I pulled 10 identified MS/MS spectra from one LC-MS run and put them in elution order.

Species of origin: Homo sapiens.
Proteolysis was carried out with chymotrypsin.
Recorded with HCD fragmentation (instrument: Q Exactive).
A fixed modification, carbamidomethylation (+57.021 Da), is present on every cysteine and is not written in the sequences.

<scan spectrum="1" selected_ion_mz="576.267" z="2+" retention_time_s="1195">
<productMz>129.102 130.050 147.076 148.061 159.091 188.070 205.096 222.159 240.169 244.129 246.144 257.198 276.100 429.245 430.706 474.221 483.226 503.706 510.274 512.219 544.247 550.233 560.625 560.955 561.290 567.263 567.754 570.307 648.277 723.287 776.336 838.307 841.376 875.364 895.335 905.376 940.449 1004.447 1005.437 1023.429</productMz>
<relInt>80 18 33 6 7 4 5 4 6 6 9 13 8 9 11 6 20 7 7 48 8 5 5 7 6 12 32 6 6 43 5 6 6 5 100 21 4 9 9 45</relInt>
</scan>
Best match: KKGDCRDSW - 0.99
Peak identities:
m/z 895.335: y7
m/z 512.219: y8²⁺
m/z 1023.429: y8
m/z 723.287: y5
m/z 567.754: precursor-NH3²⁺
m/z 257.198: b2
m/z 567.263: precursor-H2O²⁺
m/z 430.706: b7²⁺
m/z 429.245: b4
m/z 503.706: y8-NH3²⁺
m/z 159.091: Imm-W
m/z 838.307: y6
m/z 474.221: b8²⁺
m/z 240.169: b2-NH3
m/z 205.096: y1

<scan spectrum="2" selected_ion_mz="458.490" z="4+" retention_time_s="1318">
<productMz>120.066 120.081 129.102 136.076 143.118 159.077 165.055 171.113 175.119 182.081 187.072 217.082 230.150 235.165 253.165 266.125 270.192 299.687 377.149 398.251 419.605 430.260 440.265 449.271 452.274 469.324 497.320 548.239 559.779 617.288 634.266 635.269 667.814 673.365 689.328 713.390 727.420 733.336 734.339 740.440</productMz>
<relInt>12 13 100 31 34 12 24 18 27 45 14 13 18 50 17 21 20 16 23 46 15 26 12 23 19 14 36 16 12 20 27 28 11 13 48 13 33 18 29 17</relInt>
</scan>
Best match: IRQVTDAETKPKSPCT - 0.99
Peak identities:
m/z 689.328: y6
m/z 398.251: b3
m/z 497.320: b4
m/z 377.149: y3
m/z 617.288: y11²⁺
m/z 270.192: b2
m/z 253.165: b2-NH3
m/z 299.687: b5²⁺
m/z 469.324: a4
m/z 713.390: b6
m/z 120.066: y1
m/z 559.779: y10²⁺
m/z 667.814: y12²⁺

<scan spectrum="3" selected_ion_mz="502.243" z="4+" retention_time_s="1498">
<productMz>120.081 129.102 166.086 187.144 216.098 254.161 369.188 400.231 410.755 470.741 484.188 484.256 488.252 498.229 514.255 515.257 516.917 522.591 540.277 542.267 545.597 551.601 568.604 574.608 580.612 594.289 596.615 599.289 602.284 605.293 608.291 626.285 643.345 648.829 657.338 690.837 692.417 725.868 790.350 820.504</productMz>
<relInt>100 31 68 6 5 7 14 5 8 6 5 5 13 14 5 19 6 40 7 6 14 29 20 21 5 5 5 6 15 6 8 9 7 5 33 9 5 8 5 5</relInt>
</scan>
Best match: RPDEQPSLRPHHDSSTF - 0.99
Peak identities:
m/z 120.081: Imm-F
m/z 166.086: y1
m/z 522.591: b13³⁺
m/z 657.338: b11²⁺
m/z 551.601: b14³⁺
m/z 369.188: b3
m/z 498.229: b4
m/z 690.837: y12²⁺
m/z 626.285: b5
m/z 725.868: b12²⁺
m/z 254.161: b2
m/z 580.612: b15³⁺
m/z 648.829: b11-NH3²⁺

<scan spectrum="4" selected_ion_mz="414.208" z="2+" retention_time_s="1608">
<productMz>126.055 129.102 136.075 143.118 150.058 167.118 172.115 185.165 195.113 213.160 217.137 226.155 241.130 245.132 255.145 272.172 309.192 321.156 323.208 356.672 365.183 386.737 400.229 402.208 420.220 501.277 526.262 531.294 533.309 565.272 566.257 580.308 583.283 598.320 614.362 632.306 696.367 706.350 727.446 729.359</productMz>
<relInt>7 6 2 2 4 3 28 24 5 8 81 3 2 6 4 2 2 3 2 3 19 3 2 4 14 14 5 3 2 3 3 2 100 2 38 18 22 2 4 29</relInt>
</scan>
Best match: MIGSTRY - 0.99
Peak identities:
m/z 583.283: y5
m/z 217.137: a2
m/z 696.367: y6
m/z 245.132: b2
m/z 526.262: y4
m/z 402.208: GSTR internal
m/z 565.272: y5-H2O
m/z 566.257: y5-NH3
m/z 321.156: y2-NH3
m/z 136.075: Imm-Y

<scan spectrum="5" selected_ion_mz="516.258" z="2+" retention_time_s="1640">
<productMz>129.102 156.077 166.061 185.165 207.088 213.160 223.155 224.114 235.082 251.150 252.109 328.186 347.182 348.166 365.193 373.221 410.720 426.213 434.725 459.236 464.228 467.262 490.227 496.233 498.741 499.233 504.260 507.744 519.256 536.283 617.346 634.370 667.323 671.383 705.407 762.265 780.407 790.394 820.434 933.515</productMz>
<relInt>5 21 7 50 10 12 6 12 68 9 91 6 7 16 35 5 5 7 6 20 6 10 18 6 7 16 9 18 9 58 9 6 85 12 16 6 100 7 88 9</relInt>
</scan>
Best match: NHLMPTRY - 0.99
Peak identities:
m/z 780.407: y6
m/z 252.109: b2
m/z 667.323: y5
m/z 235.082: b2-NH3
m/z 536.283: y4
m/z 365.193: b3
m/z 459.236: y7²⁺
m/z 507.744: precursor-NH3²⁺
m/z 348.166: b3-NH3
m/z 224.114: a2
m/z 519.256: y4-NH3
m/z 251.150: HL internal
m/z 347.182: b3-H2O
m/z 496.233: b4
m/z 223.155: HL-CO internal

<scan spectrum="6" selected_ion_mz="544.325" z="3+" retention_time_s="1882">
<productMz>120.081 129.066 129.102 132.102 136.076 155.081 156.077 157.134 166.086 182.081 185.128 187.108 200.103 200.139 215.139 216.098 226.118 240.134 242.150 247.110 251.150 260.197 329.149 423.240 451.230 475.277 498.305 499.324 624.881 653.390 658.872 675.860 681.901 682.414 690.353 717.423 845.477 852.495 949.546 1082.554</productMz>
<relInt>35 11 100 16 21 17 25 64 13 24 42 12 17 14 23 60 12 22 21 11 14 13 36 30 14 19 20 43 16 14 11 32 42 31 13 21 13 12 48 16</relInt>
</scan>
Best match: ALLQKQPPQQPAAKI - 0.90
Peak identities:
m/z 157.134: a2
m/z 949.546: y9
m/z 499.324: y5
m/z 185.128: b2
m/z 240.134: PAA internal
m/z 498.305: LQKQ internal
m/z 475.277: y9²⁺
m/z 132.102: y1
m/z 451.230: QPPQ internal
m/z 260.197: y2
m/z 852.495: y8
m/z 658.872: y12-NH3²⁺

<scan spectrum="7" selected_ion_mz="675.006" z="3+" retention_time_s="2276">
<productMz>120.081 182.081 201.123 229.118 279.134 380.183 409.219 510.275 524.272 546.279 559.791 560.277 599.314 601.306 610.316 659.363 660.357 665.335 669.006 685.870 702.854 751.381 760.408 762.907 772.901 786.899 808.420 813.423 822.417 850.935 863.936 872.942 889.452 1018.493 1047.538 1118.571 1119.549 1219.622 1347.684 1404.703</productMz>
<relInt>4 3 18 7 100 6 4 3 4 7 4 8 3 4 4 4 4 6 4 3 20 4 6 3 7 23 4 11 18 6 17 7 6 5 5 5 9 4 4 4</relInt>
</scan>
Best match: SDFPRPLPHATQGPAATPY - 0.99
Peak identities:
m/z 279.134: y2
m/z 786.899: b15²⁺
m/z 702.854: b13²⁺
m/z 822.417: b16²⁺
m/z 863.936: b17-H2O²⁺
m/z 813.423: b7
m/z 872.942: b17²⁺
m/z 380.183: y3
m/z 665.335: b12-H2O²⁺
m/z 1118.571: b10
m/z 1047.538: b9
m/z 751.381: b14²⁺
m/z 1404.703: b13
m/z 524.272: b9²⁺
m/z 1347.684: b12
m/z 559.791: b10²⁺
m/z 610.316: b11²⁺
m/z 120.081: Imm-F
m/z 669.006: precursor-H2O³⁺
m/z 1219.622: b11
m/z 182.081: y1

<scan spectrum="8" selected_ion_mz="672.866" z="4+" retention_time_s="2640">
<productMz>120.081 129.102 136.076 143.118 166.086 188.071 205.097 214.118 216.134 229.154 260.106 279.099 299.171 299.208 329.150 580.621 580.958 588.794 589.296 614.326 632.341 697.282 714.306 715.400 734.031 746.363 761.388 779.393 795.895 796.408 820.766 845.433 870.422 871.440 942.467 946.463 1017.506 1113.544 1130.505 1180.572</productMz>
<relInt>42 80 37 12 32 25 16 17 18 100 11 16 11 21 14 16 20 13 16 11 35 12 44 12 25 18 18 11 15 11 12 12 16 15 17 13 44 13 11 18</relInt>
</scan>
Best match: ASMQKPEGLPHISDVVLDKANKTPL - 0.90
Peak identities:
m/z 229.154: y2
m/z 746.363: b14²⁺
m/z 942.467: b9
m/z 589.296: b11²⁺ 13C
m/z 795.895: b15²⁺
m/z 588.794: b11²⁺
m/z 820.766: b23³⁺
m/z 845.433: b16²⁺

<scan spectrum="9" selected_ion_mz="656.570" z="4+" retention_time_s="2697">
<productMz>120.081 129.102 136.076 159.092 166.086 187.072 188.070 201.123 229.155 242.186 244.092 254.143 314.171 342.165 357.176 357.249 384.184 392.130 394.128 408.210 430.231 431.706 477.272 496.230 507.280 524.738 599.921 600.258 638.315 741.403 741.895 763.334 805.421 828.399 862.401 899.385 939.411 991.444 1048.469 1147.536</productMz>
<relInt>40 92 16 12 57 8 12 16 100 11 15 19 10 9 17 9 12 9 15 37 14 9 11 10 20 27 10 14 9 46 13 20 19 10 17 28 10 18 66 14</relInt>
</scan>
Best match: RNHVMEGDWDKAENDLNELKPL - 0.90
Peak identities:
m/z 229.155: y2
m/z 408.210: b3
m/z 899.385: b15²⁺
m/z 507.280: b4
m/z 254.143: b4²⁺
m/z 357.176: LNE internal
m/z 600.258: b15³⁺ 13C
m/z 384.184: b6²⁺
m/z 159.092: Imm-W
m/z 939.411: b8
m/z 599.921: b15³⁺
m/z 357.249: y3
m/z 638.315: b5

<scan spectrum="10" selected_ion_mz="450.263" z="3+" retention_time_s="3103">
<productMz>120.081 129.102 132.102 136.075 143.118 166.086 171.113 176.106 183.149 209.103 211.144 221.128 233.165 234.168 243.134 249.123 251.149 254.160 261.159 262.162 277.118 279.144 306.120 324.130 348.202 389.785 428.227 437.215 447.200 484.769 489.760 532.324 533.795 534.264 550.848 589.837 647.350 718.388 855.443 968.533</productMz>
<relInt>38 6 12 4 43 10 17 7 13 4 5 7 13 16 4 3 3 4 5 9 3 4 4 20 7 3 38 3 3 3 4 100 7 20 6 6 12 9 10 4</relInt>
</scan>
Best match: GLIPIHADPRLF - 0.99
Peak identities:
m/z 532.324: y4
m/z 143.118: a2
m/z 428.227: y7²⁺
m/z 120.081: Imm-F
m/z 324.130: HAD internal
m/z 534.264: PIHAD internal
m/z 171.113: b2
m/z 183.149: IP-CO internal
m/z 647.350: y5
m/z 166.086: y1
m/z 855.443: y7
m/z 718.388: y6
m/z 348.202: PIH internal
m/z 589.837: y10²⁺
m/z 211.144: IP internal
m/z 261.159: y2-H2O
m/z 209.103: HA internal
m/z 968.533: y8
m/z 254.160: PR internal
m/z 251.149: IH internal
m/z 484.769: y8²⁺
m/z 437.215: IHAD internal